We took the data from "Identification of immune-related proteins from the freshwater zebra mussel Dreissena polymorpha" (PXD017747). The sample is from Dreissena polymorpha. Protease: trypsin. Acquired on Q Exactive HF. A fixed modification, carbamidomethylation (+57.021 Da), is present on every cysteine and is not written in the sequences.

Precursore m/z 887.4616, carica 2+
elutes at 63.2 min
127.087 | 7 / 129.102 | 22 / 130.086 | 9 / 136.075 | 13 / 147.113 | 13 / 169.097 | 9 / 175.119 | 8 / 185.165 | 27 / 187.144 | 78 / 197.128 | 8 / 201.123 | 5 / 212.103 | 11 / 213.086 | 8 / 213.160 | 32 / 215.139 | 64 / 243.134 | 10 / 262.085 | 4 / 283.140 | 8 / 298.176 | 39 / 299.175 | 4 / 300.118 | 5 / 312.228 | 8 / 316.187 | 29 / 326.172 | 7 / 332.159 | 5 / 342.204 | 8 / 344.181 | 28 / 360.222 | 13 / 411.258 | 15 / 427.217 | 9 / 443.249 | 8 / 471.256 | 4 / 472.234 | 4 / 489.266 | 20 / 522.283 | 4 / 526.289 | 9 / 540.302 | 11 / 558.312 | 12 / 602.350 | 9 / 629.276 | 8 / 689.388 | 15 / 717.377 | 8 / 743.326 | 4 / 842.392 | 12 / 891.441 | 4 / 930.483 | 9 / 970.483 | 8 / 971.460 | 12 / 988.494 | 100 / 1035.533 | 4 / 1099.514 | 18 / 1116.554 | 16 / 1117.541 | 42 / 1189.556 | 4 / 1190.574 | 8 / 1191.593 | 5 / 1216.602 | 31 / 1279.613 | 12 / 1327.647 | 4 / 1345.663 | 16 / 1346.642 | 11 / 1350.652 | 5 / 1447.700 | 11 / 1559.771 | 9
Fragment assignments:
213.16 → b2
185.17 → a2
129.10 → y1-H2O
489.27 → y4
1116.55 → y10
136.08 → imm. Y
147.11 → y1
1279.61 → y11
1447.70 → y13
602.35 → y5
930.48 → y8
130.09 → y1-NH3
717.38 → y6
283.14 → internal-NPA
332.16 → internal-PAY
1350.65 → y12
471.26 → y4-H2O
472.23 → y4-NH3
Plausible peptides: {"VINPAYADNVDLNDIK": "strong, 90%"}
Molecular formula: C78H124N20O27; Precursor mass error: +8.0 ppm; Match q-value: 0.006; Precursor neutral mass: 1772.909 Da; Stretches of unproven order: V1-I2, A7-D8, N9-V10, N13-I15